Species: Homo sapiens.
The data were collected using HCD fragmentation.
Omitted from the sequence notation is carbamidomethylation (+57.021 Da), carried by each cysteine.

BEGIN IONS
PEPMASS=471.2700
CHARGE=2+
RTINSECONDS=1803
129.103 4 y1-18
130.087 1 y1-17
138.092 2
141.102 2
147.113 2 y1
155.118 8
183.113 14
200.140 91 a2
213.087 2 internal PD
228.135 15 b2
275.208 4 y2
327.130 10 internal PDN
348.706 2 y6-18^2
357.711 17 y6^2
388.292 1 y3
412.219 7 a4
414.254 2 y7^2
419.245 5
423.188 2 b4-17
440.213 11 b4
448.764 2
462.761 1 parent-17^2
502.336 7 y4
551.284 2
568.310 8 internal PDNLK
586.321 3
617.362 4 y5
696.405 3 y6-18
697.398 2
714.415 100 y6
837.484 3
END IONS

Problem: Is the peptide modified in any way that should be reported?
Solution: No, there is none to report.

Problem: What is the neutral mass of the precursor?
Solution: The m/z less the proton mass (1.00728), all multiplied by 2, is 940.525 Da.

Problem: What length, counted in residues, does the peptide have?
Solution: The peptide has 8 residues.

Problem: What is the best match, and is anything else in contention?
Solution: NLPDNLKK 90%

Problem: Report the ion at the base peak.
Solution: m/z 714.415 is labelled y6, which refers to the last 6 residues (PDNLKK), charge 1+.

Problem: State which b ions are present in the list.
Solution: b2 and b4.

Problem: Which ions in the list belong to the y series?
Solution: y1, y2, y3, y4, y5, y6 and y7.

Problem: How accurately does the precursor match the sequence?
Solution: The theoretical m/z is 471.2744, which gives an error of -9.3 ppm.